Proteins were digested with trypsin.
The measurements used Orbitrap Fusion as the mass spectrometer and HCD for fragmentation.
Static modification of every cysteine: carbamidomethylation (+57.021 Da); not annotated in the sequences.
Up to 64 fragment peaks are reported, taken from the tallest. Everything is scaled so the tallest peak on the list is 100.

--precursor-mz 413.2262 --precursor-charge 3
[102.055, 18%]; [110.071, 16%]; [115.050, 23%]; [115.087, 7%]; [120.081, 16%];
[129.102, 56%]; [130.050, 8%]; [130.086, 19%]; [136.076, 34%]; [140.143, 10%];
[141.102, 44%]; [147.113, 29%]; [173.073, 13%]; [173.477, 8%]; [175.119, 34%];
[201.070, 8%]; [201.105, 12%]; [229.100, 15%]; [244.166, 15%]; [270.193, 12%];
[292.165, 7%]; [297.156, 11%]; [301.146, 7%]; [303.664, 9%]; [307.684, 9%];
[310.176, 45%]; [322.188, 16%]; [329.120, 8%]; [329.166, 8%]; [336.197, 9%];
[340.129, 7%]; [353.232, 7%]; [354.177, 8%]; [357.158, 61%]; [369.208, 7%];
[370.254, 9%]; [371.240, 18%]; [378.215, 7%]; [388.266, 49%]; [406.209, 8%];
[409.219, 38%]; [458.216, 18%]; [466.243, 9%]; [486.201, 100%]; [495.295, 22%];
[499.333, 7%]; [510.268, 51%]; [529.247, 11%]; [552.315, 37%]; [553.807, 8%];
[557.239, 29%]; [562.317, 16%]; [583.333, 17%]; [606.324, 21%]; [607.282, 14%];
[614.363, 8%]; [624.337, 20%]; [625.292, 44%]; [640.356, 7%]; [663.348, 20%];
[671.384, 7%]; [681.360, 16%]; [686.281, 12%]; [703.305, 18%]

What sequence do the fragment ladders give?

The precursor ion (m/z 413.2262, charge 3+) has a neutral mass of 1236.657 Da.

y series (read from the C-terminus; start 19.018, water plus a proton):
y1 175.119: +156.101 = R
y2 322.188: +147.069 = F
y3 409.219: +87.031 = S
y4 510.268: +101.049 = T
y5 625.292: +115.024 = D
Taking the last y ion from MH+ leaves 612.37 = an open gap

Series: b; read from: N-terminus; start: a proton (1.007):
b2 270.193: +269.186 = perhaps L/I + R (order unknown)
b3 371.240: +101.047 = T

b 371.240 plus y 625.292 differs from the neutral mass plus two protons by 242.14 = perhaps E + L/I, or K + N (order unknown)

Sequence with mass gaps: (269.186 Da)T(242.14 Da)DTSFR.

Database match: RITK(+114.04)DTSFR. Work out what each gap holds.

Gap 269.186 -> RI (269.185)
Gap 242.14 -> K(+114.04) (242.138)
Its calculated mass is 1236.657 Da, and the precursor gives 1236.657.

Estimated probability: 99%
Annotation: 120.081 = imm. F; 175.119 = y1; 270.193 = b2; 322.188 = y2; 353.232 = b3-H2O; 371.240 = b3; 409.219 = y3; 510.268 = y4; 607.282 = y5-H2O; 625.292 = y5